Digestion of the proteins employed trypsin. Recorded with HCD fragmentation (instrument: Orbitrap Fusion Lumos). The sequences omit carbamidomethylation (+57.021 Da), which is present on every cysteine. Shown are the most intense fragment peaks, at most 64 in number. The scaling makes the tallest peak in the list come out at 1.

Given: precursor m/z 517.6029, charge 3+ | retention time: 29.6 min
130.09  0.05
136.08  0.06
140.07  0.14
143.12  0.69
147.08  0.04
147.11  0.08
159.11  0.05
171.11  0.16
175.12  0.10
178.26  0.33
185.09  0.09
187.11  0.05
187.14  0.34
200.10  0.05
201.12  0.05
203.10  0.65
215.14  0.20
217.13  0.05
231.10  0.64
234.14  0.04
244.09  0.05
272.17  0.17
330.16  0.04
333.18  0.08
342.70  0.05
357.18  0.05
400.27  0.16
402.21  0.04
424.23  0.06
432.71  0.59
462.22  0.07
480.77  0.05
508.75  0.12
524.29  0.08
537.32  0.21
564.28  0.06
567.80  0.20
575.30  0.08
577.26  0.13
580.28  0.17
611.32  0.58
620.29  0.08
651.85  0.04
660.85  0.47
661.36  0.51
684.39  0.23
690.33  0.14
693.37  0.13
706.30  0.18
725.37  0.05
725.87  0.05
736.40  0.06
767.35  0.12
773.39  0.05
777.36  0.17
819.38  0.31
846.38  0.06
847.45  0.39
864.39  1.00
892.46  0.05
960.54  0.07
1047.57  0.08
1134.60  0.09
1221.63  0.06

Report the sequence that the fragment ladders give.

Precursor (3+) at m/z 517.6029: neutral mass 1549.787 Da.

y series, reading in from the C-terminus, initial value water plus a proton (19.018):
y1 175.12: +156.10 = R
y2 272.17: +97.05 = P
y3 400.27: +128.10 = K
y4 537.32: +137.05 = H
y5 684.39: +147.07 = F
y6 847.45: +163.06 = Y
y7 960.54: +113.09 = L/I
y8 1047.57: +87.03 = S
y9 1134.60: +87.03 = S
y10 1221.63: +87.03 = S
Beyond the last y ion, up to the whole peptide (MH+): 329.16 = a stretch of undetermined residues

In the b series, reading runs from the N-terminus and begins at a proton (1.007):
b2 231.10: +230.09 = perhaps E + T, or M + V (order unknown)
b3 330.16: +99.06 = V

What the steps support is [230.09 Da]VSSSLYFHKPR; they leave the rest open. Any L could be I.

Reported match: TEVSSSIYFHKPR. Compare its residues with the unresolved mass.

230.09: TE, 230.090 by calculation
Total: 1549.789 Da calculated, 1549.787 Da from the precursor.

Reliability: firm
Peak identities: 136.08 (immonium Y); 159.11 (internal-VS-CO); 175.12 (y1); 187.11 (internal-VS); 201.12 (internal-SI); 203.10 (a2); 231.10 (b2); 272.17 (y2); 330.16 (b3); 342.70 (y5 2+); 400.27 (y3); 424.23 (y6 2+); 480.77 (y7 2+); 524.29 (y8 2+); 537.32 (y4); 567.80 (y9 2+); 611.32 (y10 2+); 651.85 (y11-H2O 2+); 660.85 (y11 2+); 661.36 (y11 2+ 13C); 684.39 (y5); 725.37 (y12 2+); 725.87 (y12 2+ 13C); 847.45 (y6); 960.54 (y7); 1047.57 (y8); 1134.60 (y9); 1221.63 (y10)